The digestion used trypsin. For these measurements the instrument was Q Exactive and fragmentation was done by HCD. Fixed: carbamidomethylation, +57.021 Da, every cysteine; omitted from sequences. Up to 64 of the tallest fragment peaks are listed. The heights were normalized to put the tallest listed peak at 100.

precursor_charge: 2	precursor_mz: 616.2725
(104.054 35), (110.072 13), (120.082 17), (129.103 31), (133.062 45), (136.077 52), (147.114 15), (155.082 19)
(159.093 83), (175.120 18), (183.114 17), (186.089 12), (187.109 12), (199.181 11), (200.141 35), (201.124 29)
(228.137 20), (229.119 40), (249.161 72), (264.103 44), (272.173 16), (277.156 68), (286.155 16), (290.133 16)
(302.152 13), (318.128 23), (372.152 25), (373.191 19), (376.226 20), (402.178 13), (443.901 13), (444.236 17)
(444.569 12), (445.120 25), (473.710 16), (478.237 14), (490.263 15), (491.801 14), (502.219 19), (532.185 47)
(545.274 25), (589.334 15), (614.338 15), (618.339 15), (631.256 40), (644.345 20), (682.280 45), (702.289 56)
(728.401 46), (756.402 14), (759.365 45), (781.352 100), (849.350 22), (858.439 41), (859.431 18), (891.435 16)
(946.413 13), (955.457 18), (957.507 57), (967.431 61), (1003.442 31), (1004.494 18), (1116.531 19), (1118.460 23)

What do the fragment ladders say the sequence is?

The neutral mass is 1230.530 Da for the 2+ precursor at m/z 616.2725.

y fragments, read from the C-terminus, starting with one water and one proton (19.018):
y 372.152: +353.134 = an unread stretch
y 532.185: +160.033 = C(+57.02)
y 631.256: +99.071 = V
y 702.289: +71.033 = A
y 849.350: +147.061 = F
y 946.413: +97.063 = P
y 1003.442: +57.029 = G
y 1118.460: +115.018 = D
Beyond the last y ion, up to the whole peptide (MH+): 113.08 = L/I

That gives LDGPFAVC(353.134 Da); these steps do not settle the rest. Leu and Ile weigh the same, so both are written L.

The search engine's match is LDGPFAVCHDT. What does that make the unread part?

Gap 353.134 -> HDT (353.134)
Its calculated mass is 1230.534 Da, and the precursor gives 1230.530.

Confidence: near certain, 99%
Peak labels:
372.152 y3
532.185 y4
631.256 y5
702.289 y6
849.350 y7
946.413 y8
473.710 y8++
1003.442 y9
502.219 y9++
1118.460 y10
229.119 b2
201.124 a2
302.152 internal GPF
373.191 internal GPFA
110.072 imm. H
120.082 imm. F